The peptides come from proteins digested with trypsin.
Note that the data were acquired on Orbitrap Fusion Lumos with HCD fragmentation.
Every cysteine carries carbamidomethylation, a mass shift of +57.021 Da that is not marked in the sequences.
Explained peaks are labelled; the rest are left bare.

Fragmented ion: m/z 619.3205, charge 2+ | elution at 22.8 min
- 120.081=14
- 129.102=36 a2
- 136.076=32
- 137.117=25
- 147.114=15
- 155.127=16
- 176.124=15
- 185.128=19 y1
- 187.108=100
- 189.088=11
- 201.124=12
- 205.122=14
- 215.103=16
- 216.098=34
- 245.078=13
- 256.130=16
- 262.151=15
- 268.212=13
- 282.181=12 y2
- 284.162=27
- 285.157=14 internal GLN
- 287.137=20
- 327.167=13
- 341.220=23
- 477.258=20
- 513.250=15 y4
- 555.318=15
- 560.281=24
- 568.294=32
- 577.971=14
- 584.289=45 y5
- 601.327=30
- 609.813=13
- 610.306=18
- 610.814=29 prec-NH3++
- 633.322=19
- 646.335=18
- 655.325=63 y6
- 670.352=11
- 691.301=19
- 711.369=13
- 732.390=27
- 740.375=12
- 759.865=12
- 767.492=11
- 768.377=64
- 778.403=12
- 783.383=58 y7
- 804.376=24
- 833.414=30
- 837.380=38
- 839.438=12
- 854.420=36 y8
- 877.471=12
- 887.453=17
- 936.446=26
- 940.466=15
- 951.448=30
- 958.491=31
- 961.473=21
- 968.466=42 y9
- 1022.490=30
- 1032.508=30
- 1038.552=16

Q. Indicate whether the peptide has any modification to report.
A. Yep: a heavy SILAC label on R12.

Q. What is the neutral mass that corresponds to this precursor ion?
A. Computed: 1236.626 Da. Method: (m/z − 1.00728) × 2.

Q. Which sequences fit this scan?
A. VGLNAQAACAPR[Label:13C(6)15N(4)]
Confidence: 0.99

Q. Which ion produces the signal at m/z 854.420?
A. m/z 854.420 is due to y8, that is, the last 8 residues (AQAACAPR), charge 1+.